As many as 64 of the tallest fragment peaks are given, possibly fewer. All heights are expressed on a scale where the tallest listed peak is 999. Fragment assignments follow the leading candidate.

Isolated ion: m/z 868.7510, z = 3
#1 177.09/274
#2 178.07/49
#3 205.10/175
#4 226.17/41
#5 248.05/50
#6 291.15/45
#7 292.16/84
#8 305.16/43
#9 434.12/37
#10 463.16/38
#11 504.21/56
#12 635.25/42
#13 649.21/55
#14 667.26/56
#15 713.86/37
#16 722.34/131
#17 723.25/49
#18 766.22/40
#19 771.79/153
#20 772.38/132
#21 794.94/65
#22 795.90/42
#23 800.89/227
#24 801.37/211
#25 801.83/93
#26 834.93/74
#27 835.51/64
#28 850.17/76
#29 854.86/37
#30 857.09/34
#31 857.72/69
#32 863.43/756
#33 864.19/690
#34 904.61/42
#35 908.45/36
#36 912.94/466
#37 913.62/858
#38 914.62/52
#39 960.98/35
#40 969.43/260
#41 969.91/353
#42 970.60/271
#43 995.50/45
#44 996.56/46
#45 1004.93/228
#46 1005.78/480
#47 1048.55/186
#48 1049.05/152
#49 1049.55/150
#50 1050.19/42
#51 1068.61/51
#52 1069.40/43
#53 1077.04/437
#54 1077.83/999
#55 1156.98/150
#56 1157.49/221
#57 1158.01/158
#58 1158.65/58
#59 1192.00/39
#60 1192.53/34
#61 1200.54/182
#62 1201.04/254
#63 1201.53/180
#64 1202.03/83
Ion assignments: 863.43: y19(2+) | 912.94: y20(2+) | 1077.04: y24(2+) | 969.91: y21(2+) | 177.09: a2 | 1201.04: y26(2+) | 1004.93: y22(2+) | 800.89: y26(3+) | 1157.49: y25(2+) | 1048.55: y23(2+) | 205.10: b2 | 771.79: y25(3+) | 722.34: y8 | 292.16: b3 | 834.93: y18(2+) | 667.26: b7 | 504.21: y6 | 649.21: b7-H2O | 723.25: y8 isotope | 995.50: y11 | 635.25: y7 | 713.86: y15(2+) | 434.12: b4-H2O | 908.45: y10
Suggested sequence: GFSC[+57.0215]GSAIVGGGKRGAFSSVSMSGGAGR, 99%
Modifications: carbamidomethylation on C4
Precursor error: -0.8 ppm
Matched intensity: 42%
Backbone bonds with an ion: 15 of 27
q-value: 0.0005
From protein: Keratin, type II cytoskeletal 4 (KRT4, P19013)
Location: 14-41
Taxon: Homo sapiens
Order not fixed by the main ion series: G1-F2, G11-K13, R14-F17, S19-V20, S23-R28

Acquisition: The specimen is from Homo sapiens. Sample conditions: material: cervical cytology cells (ThinPrep liquid-based sample); method: Orbitrap Fusion Lumos, DDA. Cleavage enzyme: trypsin. Expect fragment mass errors of up to 0.5 m/z.